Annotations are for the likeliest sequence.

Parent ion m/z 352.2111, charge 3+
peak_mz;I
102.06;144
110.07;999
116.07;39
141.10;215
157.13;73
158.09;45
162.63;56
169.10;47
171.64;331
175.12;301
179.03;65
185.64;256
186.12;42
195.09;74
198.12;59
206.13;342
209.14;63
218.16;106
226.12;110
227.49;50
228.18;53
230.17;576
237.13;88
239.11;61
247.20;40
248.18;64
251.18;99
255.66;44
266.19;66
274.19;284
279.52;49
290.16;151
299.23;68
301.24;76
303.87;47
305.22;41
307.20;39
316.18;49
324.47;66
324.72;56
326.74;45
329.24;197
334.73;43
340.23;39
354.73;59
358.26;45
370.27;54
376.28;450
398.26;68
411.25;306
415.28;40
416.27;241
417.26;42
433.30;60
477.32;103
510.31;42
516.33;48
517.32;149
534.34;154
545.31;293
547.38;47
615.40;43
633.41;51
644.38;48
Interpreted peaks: y1 +R at 175.12; y2 +V at 274.19; y3 +H at 411.25; y3²⁺ at 206.13; y4 +V at 510.31; y4²⁺ at 255.66; b1 +(tmt)-V at 329.24; b2 +S at 416.27; b3 +E at 545.31; b4 +V at 644.38; y1-NH3 at 158.09; b2-H2O at 398.26; a1 at 301.24; a3 at 517.32; internal VH-CO at 209.14; internal VH at 237.13; immonium E at 102.06; immonium H at 110.07; tag ion at 230.17
Leading candidate: (tmt)-VSEVHVR
Confidence: 99%
Also possible: none found
Calculated mass: 1053.6134 Da | Precursor error: -1.8 ppm | Intensity explained: 53% | Cleavages seen: 6 of 6

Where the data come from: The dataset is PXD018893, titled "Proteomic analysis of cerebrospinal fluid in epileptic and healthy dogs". Sample organism: Canis lupus familiaris. Cerebrospinal fluid proteomes of healthy dogs, dogs with idiopathic epilepsy with or without antiepileptic medication, and dogs with seizures due to structural brain abnormalities were compared. Individual samples were TMT-labelled and multiplexed with a pooled internal standard. The sample: material: cerebrospinal fluid. The peptides result from digestion with trypsin. The measurements were made on Q Exactive Plus.